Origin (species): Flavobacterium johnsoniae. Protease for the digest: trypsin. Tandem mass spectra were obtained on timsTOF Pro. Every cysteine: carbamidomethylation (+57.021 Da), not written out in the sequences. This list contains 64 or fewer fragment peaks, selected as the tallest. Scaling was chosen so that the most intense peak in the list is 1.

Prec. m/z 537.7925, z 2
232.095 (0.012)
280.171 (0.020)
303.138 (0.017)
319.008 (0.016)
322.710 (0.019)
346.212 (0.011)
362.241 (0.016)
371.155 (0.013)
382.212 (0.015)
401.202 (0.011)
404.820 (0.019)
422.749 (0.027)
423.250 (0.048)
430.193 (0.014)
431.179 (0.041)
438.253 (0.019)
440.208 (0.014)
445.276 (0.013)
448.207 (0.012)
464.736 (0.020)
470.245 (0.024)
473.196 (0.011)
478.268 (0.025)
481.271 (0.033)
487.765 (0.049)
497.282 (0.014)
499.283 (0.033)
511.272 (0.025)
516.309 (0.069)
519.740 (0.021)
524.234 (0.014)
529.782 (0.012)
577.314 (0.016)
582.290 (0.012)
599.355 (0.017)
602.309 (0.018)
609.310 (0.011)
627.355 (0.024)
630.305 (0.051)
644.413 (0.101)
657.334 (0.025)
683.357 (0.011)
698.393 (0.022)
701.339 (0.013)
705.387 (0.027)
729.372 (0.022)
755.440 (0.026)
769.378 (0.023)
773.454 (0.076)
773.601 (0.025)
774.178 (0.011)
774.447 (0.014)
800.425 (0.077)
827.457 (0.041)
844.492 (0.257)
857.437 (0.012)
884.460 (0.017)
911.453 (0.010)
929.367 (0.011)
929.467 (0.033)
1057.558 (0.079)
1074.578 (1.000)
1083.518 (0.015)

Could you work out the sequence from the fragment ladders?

The 2+ precursor at m/z 537.7925 corresponds to a neutral mass of 1073.570 Da.

y series from the C-terminal end, starting value H2O + H+ (19.018):
y? 346.212: +327.194 = a gap that this step does not resolve
y? 445.276: +99.064 = V
y? 516.309: +71.033 = A
y? 644.413: +128.104 = K
y? 773.454: +129.041 = E
y? 844.492: +71.038 = A
Remaining mass between the last y ion and MH+: 230.09 = perhaps E + T (order unknown)

The b ladder begins at 1.007 (a proton) and is read from the N-terminus:
b? 431.179: +430.172 = a gap that this step does not resolve
b? 630.305: +199.126 = perhaps A + K (order unknown)
b? 729.372: +99.067 = V
b? 800.425: +71.053 = A
From the last b ion up to MH+ less water: 256.14 = perhaps K + Q (order unknown)

Together the steps give <230.09>AEKAVA<256.14>, with each open stretch written as its mass.

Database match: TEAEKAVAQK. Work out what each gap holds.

230.09 = TE (calculated 230.090)
256.14 = QK (calculated 256.154)
Its calculated mass is 1073.572 Da, and the precursor gives 1073.570.

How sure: 99%
Ions assigned: [(1074.58, "p"), (844.49, "y8"), (644.41, "y6"), (800.43, "b8"), (773.45, "y7"), (516.31, "y5"), (630.31, "b6"), (827.46, "y8-NH3"), (431.18, "b4"), (499.28, "y5-NH3"), (422.75, "y8²⁺"), (755.44, "y7-H2O"), (478.27, "y9-H2O²⁺"), (729.37, "b7"), (464.74, "b9²⁺"), (322.71, "y6²⁺"), (445.28, "y4"), (346.21, "y3"), (911.45, "b9-NH3")]